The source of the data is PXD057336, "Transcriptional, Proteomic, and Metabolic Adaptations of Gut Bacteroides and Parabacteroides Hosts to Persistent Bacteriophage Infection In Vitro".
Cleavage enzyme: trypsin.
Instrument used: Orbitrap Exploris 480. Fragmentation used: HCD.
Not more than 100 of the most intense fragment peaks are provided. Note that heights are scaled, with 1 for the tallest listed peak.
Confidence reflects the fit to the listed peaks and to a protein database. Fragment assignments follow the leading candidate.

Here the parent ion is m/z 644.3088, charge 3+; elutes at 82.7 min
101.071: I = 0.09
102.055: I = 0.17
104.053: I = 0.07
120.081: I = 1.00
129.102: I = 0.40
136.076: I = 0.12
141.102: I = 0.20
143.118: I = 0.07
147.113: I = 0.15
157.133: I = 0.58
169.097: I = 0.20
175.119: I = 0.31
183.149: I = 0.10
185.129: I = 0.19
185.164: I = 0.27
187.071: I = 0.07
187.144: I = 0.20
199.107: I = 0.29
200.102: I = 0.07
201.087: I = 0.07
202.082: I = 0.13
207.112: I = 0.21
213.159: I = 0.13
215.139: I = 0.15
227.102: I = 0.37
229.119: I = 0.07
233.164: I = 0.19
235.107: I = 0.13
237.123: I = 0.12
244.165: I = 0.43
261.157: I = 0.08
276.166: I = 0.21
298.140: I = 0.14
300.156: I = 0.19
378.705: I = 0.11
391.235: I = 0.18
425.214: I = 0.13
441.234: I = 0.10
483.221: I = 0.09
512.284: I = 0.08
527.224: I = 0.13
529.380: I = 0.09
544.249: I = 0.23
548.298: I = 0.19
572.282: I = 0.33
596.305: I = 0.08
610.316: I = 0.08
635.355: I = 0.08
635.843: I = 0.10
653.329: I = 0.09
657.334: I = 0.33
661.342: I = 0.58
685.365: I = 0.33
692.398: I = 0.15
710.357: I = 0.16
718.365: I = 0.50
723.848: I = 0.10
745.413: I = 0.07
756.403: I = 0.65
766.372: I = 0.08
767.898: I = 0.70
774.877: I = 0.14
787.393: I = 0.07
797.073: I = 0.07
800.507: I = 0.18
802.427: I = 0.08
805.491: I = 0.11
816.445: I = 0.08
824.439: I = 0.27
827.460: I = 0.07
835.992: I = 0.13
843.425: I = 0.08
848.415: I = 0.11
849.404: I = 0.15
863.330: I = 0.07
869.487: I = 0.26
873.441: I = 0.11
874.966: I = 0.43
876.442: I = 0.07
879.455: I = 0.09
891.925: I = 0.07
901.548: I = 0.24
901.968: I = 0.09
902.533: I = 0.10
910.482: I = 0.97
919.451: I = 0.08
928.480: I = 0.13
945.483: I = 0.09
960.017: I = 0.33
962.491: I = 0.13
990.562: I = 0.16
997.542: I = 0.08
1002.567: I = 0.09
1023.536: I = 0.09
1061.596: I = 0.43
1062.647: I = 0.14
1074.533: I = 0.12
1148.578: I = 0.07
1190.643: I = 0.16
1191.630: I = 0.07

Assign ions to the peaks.
175.119: y(1) | 425.214: y(3) | 572.282: y(4) | 685.365: y(5) | 756.403: y(6) | 378.705: y(6)++ | 869.487: y(7) | 997.542: y(8) | 202.082: b(2) | 863.330: b(9) | 101.071: Q immonium | 102.055: E immonium | 120.081: F immonium | 136.076: Y immonium

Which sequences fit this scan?
SNTDTGSAEAQIALFSYR
Probability: 0.99